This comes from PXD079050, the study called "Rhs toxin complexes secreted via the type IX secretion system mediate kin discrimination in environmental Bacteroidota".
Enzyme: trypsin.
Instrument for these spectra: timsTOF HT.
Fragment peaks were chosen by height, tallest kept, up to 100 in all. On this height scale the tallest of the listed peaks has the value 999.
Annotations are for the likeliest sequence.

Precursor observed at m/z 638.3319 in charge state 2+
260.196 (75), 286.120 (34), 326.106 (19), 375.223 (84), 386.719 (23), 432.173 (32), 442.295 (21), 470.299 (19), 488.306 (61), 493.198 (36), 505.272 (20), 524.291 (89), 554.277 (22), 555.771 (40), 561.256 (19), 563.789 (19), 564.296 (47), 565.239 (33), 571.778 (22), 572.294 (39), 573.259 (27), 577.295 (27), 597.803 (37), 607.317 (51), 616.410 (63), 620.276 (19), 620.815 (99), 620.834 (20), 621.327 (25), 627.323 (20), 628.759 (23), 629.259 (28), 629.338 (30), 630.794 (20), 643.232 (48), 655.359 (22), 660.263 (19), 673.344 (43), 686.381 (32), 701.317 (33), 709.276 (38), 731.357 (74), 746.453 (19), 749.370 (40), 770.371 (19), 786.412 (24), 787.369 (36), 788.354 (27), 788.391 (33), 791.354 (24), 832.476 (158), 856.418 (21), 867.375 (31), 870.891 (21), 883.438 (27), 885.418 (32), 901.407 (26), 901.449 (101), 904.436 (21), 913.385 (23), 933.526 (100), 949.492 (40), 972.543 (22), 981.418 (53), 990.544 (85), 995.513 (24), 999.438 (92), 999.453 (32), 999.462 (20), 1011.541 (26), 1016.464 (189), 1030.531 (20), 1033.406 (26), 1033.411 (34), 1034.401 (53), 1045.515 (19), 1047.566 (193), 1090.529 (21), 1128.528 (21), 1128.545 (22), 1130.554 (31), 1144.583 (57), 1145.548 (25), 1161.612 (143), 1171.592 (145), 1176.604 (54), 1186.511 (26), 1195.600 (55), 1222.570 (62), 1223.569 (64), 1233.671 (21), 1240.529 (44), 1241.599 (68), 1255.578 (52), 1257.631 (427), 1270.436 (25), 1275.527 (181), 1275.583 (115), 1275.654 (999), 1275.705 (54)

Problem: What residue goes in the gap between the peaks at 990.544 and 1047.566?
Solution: A residue mass of 57.021, that of glycine (G), matches the observed gap of 57.022.

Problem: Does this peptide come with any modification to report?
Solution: No, none to report.

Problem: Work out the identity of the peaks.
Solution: 260.196 (y2), 375.223 (y3), 488.306 (y4), 616.410 (y5), 832.476 (y7), 933.526 (y8), 990.544 (y9), 1047.566 (y10), 524.291 (y10++), 1161.612 (y11), 286.120 (b3), 660.263 (b7), 788.354 (b8), 901.449 (b9), 1016.464 (b10), 470.299 (y4-H2O), 972.543 (y9-H2O), 1030.531 (y10-NH3), 1144.583 (y11-NH3), 572.294 (y11-H2O++), 326.106 (b4-NH3), 643.232 (b7-NH3), 883.438 (b9-H2O), 999.438 (b10-NH3), 629.338 (precursor-H2O++), 1275.654 (precursor)

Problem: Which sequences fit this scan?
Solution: NNGGTSEKIDLK
How sure: 99%
Other contenders: none found

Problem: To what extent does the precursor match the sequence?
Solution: By calculation the m/z is 638.3306, which means an error of +2.0 ppm.

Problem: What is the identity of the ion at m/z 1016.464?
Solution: Peak at m/z 1016.464, assigned b10: the first 10 residues (NNGGTSEKID), charge 1+.